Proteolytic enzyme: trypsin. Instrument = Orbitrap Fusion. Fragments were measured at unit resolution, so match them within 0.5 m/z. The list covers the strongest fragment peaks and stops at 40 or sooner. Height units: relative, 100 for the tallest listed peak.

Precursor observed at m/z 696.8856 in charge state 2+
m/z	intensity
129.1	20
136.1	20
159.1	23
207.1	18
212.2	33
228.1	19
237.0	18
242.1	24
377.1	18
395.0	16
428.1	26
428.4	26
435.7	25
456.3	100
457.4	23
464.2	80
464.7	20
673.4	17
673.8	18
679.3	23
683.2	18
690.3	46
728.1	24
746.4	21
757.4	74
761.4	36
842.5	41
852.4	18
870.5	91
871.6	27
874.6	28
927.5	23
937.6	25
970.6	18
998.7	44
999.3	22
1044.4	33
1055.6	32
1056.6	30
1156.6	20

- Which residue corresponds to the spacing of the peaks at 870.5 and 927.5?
  The gap equals 57.0 and corresponds to glycine (G), which has a residue mass of 57.0.

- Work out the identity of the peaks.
    237.0 y2
  937.6 y10
  456.3 b4
  757.4 b7
  870.5 b8
  435.7 b8(2+)
  927.5 b9
  464.2 b9(2+)
  998.7 b10
  1055.6 b11
  1156.6 b12
  377.1 y4-H2O
  129.1 a1
  228.1 a2
  428.4 a4
  970.6 a10
  457.4 b4 iso1
  871.6 b8 iso1

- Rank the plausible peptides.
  {"RVSIPFGIGAGTAF": "99%"}